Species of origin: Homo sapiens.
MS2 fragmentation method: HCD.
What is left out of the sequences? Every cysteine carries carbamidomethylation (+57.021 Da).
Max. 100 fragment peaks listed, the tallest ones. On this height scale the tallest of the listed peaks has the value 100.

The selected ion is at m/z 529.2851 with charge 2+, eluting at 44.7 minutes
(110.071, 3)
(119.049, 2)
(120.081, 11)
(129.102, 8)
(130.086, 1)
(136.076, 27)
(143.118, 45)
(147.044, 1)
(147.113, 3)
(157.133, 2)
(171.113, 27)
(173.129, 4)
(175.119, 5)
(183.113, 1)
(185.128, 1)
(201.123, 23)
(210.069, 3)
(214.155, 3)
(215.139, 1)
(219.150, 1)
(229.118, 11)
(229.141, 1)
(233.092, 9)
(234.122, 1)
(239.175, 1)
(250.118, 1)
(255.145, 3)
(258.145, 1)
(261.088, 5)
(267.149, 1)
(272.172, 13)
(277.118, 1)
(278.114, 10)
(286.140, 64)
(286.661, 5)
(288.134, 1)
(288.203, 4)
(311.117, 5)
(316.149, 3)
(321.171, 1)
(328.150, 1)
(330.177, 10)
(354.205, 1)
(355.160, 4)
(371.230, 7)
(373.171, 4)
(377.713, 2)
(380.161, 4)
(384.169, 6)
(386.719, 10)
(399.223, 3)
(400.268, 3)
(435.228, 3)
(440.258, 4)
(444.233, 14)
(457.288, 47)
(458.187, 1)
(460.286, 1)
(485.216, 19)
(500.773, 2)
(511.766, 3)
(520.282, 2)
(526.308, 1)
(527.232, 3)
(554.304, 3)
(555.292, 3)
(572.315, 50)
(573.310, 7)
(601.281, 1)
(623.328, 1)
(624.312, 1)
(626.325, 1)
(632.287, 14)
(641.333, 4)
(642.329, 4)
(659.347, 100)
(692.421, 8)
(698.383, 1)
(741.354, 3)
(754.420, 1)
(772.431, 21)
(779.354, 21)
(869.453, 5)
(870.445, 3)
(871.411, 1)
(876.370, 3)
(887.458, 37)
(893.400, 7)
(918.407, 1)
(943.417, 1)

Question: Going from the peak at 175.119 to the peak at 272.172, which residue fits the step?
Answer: Gap 97.053: proline (P), residue mass 97.053.

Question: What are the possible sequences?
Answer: GLDLSN(deam)GKPR
How sure: very high

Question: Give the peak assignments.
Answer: 143.118: a(2); 171.113: b(2); 173.129: int LS-CO; 175.119: y(1); 183.113: int LS-H2O; 201.123: int LS; 229.118: int LD; 255.145: y(2)-NH3; 258.145: a(3); 272.172: y(2); 286.140: b(3); 286.661: y(5)++; 316.149: int DLS; 321.171: y(6)-H2O++; 330.177: y(6)++; 371.230: a(4); 373.171: int LSN(deam)G; 377.713: y(7)-H2O++; 386.719: y(7)++; 399.223: b(4); 400.268: y(3); 435.228: y(8)-H2O++; 440.258: y(4)-NH3; 444.233: y(8)++; 457.288: y(4); 500.773: y(9)++; 520.282: precursor-H2O++; 555.292: y(5)-NH3; 572.315: y(5); 601.281: b(6); 641.333: y(6)-H2O; 659.347: y(6); 754.420: y(7)-H2O; 772.431: y(7); 869.453: y(8)-H2O; 887.458: y(8)